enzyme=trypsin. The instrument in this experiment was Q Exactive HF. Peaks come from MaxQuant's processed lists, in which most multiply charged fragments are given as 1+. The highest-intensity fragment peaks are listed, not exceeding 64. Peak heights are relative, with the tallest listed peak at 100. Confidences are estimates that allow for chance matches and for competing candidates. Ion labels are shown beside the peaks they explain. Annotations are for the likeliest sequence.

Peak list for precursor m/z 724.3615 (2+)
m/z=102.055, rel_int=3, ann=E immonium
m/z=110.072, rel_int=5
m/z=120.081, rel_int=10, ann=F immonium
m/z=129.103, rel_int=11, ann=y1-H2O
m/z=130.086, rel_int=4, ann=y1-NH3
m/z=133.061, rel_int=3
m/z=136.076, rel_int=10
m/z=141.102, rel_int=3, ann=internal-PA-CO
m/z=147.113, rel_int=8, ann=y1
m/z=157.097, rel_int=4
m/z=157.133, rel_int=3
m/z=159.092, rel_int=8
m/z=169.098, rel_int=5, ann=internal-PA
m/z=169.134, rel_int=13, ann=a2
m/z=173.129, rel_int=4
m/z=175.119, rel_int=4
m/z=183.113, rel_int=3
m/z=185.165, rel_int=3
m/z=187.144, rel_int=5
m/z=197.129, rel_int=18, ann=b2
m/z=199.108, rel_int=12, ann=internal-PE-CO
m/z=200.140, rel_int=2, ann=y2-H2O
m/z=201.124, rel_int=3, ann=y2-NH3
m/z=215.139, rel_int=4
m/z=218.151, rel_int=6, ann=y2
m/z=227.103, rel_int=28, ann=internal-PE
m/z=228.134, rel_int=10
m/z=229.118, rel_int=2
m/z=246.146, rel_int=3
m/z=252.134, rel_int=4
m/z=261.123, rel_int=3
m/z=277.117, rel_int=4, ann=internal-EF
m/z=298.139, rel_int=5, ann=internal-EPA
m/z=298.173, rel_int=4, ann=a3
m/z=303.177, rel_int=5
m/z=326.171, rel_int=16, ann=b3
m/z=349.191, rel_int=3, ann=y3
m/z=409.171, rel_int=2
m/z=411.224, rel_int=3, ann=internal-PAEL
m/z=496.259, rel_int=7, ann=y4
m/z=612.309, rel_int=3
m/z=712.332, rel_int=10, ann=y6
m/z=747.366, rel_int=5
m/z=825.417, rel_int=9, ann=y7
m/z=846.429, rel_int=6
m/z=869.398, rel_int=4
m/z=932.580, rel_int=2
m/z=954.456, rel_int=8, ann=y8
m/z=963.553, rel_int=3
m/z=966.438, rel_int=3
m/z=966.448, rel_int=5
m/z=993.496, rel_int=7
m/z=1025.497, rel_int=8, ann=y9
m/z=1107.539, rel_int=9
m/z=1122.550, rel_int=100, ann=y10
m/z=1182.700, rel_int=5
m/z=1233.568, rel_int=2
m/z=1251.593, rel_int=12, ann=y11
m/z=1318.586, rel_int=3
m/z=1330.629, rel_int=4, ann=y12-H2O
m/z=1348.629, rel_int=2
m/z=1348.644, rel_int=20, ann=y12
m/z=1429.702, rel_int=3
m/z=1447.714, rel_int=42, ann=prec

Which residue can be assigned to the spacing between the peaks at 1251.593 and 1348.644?
The separation is 97.051, consistent with proline (P) at residue mass 97.053.

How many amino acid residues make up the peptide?
Length: 13 residues.

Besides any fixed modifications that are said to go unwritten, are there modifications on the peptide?
No modification to report.

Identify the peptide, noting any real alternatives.
1. VPEPAELSEFMAK [very strong, 99%]

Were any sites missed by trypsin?
There are none.

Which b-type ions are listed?
b2 and b3.